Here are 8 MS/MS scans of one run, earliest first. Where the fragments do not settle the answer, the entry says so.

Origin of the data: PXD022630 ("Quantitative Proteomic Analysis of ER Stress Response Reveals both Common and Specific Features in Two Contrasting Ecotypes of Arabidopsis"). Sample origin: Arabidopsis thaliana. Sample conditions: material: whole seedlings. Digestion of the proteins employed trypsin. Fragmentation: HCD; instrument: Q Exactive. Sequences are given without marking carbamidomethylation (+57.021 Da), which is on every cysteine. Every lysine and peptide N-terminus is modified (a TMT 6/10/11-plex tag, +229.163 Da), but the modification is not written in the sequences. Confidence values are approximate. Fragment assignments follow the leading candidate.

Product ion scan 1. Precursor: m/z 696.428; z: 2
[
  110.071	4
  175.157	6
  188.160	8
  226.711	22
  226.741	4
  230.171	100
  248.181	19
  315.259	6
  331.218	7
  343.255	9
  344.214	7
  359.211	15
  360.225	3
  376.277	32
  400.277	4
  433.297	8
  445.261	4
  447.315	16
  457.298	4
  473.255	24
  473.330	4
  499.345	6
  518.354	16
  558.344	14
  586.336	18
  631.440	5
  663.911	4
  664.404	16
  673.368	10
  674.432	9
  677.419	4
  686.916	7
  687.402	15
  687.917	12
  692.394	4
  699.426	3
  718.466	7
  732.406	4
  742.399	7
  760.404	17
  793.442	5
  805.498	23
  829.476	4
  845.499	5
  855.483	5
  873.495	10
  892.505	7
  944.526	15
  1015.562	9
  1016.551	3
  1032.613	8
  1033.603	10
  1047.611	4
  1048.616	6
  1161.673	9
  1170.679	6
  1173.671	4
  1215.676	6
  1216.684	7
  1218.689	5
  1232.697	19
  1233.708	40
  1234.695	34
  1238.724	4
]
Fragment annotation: y1 at 376.277; y2 at 447.315; y3 at 518.354; y4 at 631.440; y5 at 718.466; y6 at 805.498; y8 at 1032.613; b1 at 359.211; b2 at 473.255; b3 at 586.336; b4 at 673.368; b5 at 760.404; b6 at 873.495; b7 at 944.526; b8 at 1015.562; b5-18 at 742.399; b6-18 at 855.483; a1 at 331.218; a2 at 445.261; a3 at 558.344; a5 at 732.406; a6 at 845.499; precursor-18^2 at 686.916; precursor-17^2 at 687.402; whole tag at 230.171; b8+i at 1016.551; y8+i at 1033.603
Top hit: ENISSIAAK via the M+1 peak (99%)

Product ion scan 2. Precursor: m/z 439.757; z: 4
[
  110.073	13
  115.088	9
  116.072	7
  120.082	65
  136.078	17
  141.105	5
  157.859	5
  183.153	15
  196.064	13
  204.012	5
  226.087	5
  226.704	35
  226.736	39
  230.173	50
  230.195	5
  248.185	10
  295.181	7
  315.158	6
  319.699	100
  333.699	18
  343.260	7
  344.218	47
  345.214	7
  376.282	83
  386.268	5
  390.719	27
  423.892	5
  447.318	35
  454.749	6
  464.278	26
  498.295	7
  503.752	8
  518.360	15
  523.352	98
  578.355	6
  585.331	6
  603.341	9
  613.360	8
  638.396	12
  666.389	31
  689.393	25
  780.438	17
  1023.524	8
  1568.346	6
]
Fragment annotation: y1 at 376.282; y2 at 523.352; b1 at 344.218; b3 at 498.295; b5 at 666.389; b6 at 780.438; b8 at 1023.524; a5 at 638.396; imm F at 120.082; whole tag at 230.173
Top hit: NPGS(-18.01)VNQDPIFK (75%)

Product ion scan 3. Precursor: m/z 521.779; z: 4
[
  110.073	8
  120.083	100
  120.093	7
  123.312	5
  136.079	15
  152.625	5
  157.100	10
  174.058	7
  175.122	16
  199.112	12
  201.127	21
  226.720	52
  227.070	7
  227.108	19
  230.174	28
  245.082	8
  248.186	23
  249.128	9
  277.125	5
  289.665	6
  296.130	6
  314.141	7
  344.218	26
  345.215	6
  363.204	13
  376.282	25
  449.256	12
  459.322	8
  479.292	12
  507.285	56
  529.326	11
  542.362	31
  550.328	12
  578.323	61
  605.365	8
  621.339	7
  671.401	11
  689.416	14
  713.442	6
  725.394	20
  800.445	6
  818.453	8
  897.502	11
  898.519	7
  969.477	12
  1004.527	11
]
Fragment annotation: y1 at 376.282; y2 at 459.322; y4 at 689.416; y4^2 at 345.215; y5 at 818.453; b1 at 344.218; b2 at 507.285; b3 at 578.323; b4 at 725.394; b6 at 969.477; y3-18 at 542.362; y4-18 at 671.401; y5-18 at 800.445; y6-18 at 897.502; y6-18^2 at 449.256; a2 at 479.292; a3 at 550.328; int(PE-28) at 199.112; int(IS) at 201.127; int(ED-18) at 227.070; int(PE) at 227.108; int(ED) at 245.082; int(FE-28) at 249.128; int(FE) at 277.125; int(SPE-18) at 296.130; int(SPE) at 314.141; imm F at 120.083; imm Y at 136.079; whole tag at 230.174; y6-18+i at 898.519
Top hit: NYAFEDISPEETT(-18.01)K (75%); alternatively NYAFEDISPEET(-18.01)TK (10%)
Positional isomers that this scan does not fully resolve.

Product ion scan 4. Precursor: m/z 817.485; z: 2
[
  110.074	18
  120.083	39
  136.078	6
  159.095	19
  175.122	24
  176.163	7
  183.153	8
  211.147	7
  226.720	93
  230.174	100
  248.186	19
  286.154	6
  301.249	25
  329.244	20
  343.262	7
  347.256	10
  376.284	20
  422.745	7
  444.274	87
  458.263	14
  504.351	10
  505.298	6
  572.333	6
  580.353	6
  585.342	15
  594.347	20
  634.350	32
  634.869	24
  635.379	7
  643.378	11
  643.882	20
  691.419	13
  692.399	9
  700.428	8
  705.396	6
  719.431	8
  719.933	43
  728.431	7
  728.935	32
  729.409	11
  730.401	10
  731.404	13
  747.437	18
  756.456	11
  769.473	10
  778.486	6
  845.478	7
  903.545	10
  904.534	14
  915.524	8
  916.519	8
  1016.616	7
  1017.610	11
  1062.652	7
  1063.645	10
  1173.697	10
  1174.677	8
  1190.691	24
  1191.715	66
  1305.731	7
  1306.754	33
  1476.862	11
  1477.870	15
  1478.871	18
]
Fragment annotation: y1 at 175.122; y10 at 1062.652; y11 at 1190.691; y12 at 1305.731; b1 at 329.244; b2 at 444.274; b3 at 572.333; b4 at 643.378; b5 at 756.456; b6 at 903.545; b7 at 1016.616; y3-17 at 286.154; y11-17 at 1173.697; a1 at 301.249; imm F at 120.083; whole tag at 230.174
Top hit: VN(+0.98)QAIFLLTTGAR (50%); alternatively VN(+0.98)QAIFLITTGAR (50%)
I/L variants: identical fragment masses.

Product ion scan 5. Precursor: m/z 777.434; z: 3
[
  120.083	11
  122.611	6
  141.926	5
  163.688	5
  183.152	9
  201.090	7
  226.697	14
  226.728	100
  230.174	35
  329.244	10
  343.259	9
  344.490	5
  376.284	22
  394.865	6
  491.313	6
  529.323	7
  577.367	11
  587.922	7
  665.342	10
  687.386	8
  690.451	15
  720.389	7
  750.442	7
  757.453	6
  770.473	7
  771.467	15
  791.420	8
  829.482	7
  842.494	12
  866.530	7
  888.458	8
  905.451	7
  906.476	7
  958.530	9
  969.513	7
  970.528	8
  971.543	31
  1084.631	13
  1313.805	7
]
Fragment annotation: y1 at 376.284; y2 at 491.313; y4 at 720.389; y5 at 791.420; y6 at 905.451; b1 at 343.259; b3 at 529.323; b5 at 771.467; b6 at 842.494; b7 at 971.543; b8 at 1084.631; y6-17 at 888.458; whole tag at 230.174
Top hit: LGELEAELVEINANN(+0.98)DK (60%); alternatively LGELEAELVEINAN(+0.98)NDK (40%)
Positional isomers that this scan does not fully resolve.

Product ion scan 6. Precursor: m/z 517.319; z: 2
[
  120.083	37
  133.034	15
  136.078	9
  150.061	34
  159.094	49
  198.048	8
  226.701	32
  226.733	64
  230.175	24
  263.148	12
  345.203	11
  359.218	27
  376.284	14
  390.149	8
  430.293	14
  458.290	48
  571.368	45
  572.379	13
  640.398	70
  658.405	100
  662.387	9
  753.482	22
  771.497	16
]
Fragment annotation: y1 at 150.061; y2 at 263.148; b1 at 359.218; b2 at 458.290; b3 at 571.368; b4 at 658.405; b5 at 771.497; b4-18 at 640.398; b5-18 at 753.482; a2 at 430.293; whole tag at 230.175; b3+i at 572.379
Top hit: EVISILM (90%); alternatively EVLSLIM (5%)
I/L variants: identical fragment masses.

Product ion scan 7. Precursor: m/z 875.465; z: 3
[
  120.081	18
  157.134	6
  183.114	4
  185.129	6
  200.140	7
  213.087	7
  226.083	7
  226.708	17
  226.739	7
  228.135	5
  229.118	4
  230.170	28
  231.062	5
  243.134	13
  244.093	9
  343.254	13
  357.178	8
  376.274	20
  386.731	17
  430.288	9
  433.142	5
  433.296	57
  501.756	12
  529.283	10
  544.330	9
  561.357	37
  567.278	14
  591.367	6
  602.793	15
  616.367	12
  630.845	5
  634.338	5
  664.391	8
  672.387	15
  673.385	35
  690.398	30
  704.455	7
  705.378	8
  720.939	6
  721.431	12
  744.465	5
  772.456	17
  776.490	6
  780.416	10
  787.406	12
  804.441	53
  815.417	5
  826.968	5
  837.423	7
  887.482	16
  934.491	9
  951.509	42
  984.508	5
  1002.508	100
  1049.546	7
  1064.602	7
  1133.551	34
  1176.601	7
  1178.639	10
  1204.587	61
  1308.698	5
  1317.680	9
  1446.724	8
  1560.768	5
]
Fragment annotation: y1 at 376.274; y2 at 433.296; y3 at 561.357; y4 at 690.398; y5 at 804.441; y6 at 951.509; y7 at 1064.602; y8 at 1178.639; b1 at 343.254; b2 at 430.288; b3 at 616.367; b4 at 673.385; b5 at 772.456; b6 at 887.482; b7 at 1002.508; b8 at 1133.551; b9 at 1204.587; b10 at 1317.680; b11 at 1446.724; b12 at 1560.768; y3-17 at 544.330; y4-18 at 672.387; y6-17 at 934.491; b7-18 at 984.508; a5 at 744.465; a9 at 1176.601; int(AL-28) at 157.134; int(AL) at 185.129; int(NL-28) at 200.140; int(EN-18) at 226.083; int(NL) at 228.135; int(DD) at 231.062; int(LE) at 243.134; int(EN) at 244.093; int(LEN) at 357.178; int(DDMA) at 433.142; imm F at 120.081; whole tag at 230.170
Top hit: LSWGVDDMALENLFNEQGK (99%)

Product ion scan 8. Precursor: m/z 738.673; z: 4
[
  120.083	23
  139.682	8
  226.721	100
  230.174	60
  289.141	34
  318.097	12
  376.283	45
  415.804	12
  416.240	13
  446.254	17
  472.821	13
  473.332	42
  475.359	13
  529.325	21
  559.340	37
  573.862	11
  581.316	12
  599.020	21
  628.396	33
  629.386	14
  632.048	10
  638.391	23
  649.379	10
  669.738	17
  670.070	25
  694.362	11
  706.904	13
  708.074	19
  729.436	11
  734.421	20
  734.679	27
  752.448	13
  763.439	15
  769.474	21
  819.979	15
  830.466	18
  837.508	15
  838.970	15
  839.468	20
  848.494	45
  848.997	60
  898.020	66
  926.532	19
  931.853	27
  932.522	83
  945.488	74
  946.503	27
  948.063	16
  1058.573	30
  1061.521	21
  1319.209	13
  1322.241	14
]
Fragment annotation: y1 at 376.283; y2 at 473.332; y3^2 at 415.804; y4^2 at 472.821; y6^2 at 573.862; y7^2 at 638.391; y8^2 at 706.904; y9^2 at 763.439; y10^2 at 819.979; y11^2 at 848.494; y12^2 at 898.020; y12^3 at 599.020; y13^3 at 632.048; y14^3 at 669.738; y15^3 at 708.074; b2 at 416.240; b3 at 529.325; b4 at 628.396; b6 at 830.466; b7 at 945.488; b8 at 1058.573; y7-18^2 at 629.386; y11-18^2 at 839.468; precursor-17^4 at 734.421; int(SDD) at 318.097; whole tag at 230.174; y14^3+i at 670.070; precursor-17^4+i at 734.679; y11^2+i at 848.997; b7+i at 946.503
Top hit: GELVSDDLVVGIIDEAMNKPK + a sodium ion in place of a proton (+21.982 Da) (site open) (90%)